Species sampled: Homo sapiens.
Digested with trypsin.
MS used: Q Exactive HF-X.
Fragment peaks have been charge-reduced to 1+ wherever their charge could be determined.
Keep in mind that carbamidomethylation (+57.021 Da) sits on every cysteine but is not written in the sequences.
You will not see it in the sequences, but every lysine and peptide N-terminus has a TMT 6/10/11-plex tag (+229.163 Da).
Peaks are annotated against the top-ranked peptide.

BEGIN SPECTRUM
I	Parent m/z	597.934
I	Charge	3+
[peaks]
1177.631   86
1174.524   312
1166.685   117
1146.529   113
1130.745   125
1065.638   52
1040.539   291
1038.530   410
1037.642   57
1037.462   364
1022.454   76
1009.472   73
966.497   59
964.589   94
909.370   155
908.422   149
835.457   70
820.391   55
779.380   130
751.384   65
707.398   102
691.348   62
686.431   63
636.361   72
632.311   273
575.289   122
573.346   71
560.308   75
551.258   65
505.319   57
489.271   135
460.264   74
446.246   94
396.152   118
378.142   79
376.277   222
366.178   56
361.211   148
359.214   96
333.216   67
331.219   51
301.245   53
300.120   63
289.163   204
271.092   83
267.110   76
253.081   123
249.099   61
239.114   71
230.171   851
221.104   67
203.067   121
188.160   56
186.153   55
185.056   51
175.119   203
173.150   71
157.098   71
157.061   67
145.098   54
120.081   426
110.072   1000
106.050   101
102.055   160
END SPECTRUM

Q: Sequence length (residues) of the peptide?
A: Length: 14 residues.

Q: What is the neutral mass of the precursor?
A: 1790.780 Da, found by subtracting 1.00728 from the m/z and multiplying the difference by 3.

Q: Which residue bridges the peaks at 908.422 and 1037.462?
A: The spacing of 129.040 matches glutamate (E), whose residue mass is 129.043.

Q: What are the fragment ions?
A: y1 (106.050), b1 (359.214), b2 (446.246), b3 (575.289), b4 (632.311), b5 (779.380), b6 (908.422), b7 (1037.462), b8 (1174.524), y2-NH3 (203.067), a1 (331.219), a5 (751.384), a7 (1009.472), a8 (1146.529), int. PSD (300.120), int. EHV (366.178), int. EEH-H2O (378.142), int. EEH (396.152), Imm-E (102.055), Imm-H (110.072), Imm-F (120.081), cleaved tag (230.171)

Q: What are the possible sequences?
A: ESEGFEEHVPSDNS - 99%